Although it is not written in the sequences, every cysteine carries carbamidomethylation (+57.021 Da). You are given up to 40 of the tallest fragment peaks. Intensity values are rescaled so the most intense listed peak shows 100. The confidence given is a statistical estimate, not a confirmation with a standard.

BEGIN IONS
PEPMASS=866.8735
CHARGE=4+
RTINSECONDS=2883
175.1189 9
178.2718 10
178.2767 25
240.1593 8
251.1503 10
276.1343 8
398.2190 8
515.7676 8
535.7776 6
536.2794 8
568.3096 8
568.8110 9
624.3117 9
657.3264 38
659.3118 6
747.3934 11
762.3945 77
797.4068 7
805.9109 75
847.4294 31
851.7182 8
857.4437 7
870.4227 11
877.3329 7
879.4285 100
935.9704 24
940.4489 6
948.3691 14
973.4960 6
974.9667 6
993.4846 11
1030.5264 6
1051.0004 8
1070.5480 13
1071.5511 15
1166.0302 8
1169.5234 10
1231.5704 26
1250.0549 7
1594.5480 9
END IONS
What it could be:
#1 FQDDEQNAGEDDN[Deamidated]DIM[Oxidation]SPLPADEEAELQRR - 90%
Mods: deamidation on N13 and oxidation on M16 | Monoisotopic mass: 3463.4594 Da | Matched intensity: 68% | Backbone bonds with an ion: 13 of 29 | Source protein: DNA replication licensing factor MCM3 (MCM3, P24279) | Location: 808-837 | Organism: Saccharomyces cerevisiae | Precursor neutral mass: 3463.465 Da | Residues the ladder does not order: F1-Q2, D3-N7, G9-E10, P18-L19, P20-D22, E23-R29
Peak labels:
- y15^2+, 879.4285
- y13^2+, 762.3945
- y14^2+, 805.9109
- y11^2+, 657.3264
- y15-CH4SO^2+, 847.4294
- y16^2+, 935.9704
- b8, 948.3691
- y17^2+, 993.4846
- y15-H2O^2+, 870.4227
- y1, 175.1189
- b14, 1594.5480
- y16^3+, 624.3117
- b2, 276.1343
- y8^2+, 515.7676
- y20^2+, 1166.0302
- y18^2+, 1051.0004
- b7, 877.3329
- y22-H2O^2+, 1250.0549
- y8, 1030.5264

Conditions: Taxon: Saccharomyces cerevisiae. Crosslinking mass spectrometry was used to check the 3D organisation of the phosphorylated MCM2-7 double hexamer bound to Sld3-Sld7, especially the flexible Sld3/7 regions, in support of cryo-EM models. A single BS3-crosslinked preparation was digested and fractionated by size exclusion chromatography, and each fraction was analysed by LC-MS/MS, with some fractions injected twice. Proteins were cut into peptides with trypsin. Instrument | Orbitrap Fusion Lumos.